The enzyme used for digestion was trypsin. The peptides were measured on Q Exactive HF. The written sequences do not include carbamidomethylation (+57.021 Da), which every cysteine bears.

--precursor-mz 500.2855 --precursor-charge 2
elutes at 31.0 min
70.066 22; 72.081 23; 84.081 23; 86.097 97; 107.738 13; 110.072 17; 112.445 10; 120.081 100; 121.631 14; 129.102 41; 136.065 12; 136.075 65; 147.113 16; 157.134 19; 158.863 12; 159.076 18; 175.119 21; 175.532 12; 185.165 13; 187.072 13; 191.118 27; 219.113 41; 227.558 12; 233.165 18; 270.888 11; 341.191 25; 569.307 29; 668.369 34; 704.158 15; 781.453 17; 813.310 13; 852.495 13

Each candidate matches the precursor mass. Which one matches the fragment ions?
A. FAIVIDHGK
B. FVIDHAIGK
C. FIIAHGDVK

(A)
Matched b and y ions by option: 7 for A, 2 for B and 2 for C.

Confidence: almost certain, 99%
Interpreted peaks: Imm-F at 120.08; Imm-L/I at 86.10; y1-H2O at 129.10; b2 at 219.11; y6 at 668.37; y5 at 569.31; a2 at 191.12; y3 at 341.19; Imm-K-NH3 at 84.08; Imm-V at 72.08; Imm-H at 110.07; y7 at 781.45; y1 at 147.11; y8 at 852.50